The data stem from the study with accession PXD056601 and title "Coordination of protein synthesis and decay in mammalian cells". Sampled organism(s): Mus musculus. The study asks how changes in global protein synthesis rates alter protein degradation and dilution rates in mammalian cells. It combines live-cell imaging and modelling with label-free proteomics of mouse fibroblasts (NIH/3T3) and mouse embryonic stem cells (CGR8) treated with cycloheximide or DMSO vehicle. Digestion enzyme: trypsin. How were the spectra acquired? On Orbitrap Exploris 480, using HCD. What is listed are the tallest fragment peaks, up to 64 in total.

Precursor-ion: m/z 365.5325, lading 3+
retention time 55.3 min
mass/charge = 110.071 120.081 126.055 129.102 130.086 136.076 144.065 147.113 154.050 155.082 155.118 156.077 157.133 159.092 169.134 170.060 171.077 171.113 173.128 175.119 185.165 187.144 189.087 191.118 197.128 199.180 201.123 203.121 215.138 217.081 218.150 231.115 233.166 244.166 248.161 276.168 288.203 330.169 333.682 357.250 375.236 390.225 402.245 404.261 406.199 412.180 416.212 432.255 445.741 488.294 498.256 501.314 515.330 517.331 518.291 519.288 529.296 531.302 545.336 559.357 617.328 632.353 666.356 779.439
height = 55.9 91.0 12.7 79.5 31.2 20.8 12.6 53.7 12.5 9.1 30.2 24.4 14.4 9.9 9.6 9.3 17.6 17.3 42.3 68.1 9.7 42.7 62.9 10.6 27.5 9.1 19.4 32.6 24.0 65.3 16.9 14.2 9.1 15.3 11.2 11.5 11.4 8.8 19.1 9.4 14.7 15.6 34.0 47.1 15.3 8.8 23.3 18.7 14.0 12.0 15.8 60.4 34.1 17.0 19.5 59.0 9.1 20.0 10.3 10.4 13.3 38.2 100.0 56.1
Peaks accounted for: 175.119 y1+ +R | 276.168 y2+ +T | 404.261 y3+ +K | 519.288 y4+ +D | 666.356 y5+ +F | 333.682 y5++ | 779.439 y6+ +L | 390.225 y6++ | 498.256 y8++ +SE | 445.741 y7-H2O++ | 120.081 F immonium
Shortlist:
  VSELFDKTR 99%
PTMs: none; Elemental formula: C48H79N13O16; Precursor mass error: -1.0 ppm; Matched intensity: 29%; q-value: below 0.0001; From protein: Sorting nexin-6 (Snx6, Q6P8X1); Precursor neutral mass: 1093.576 Da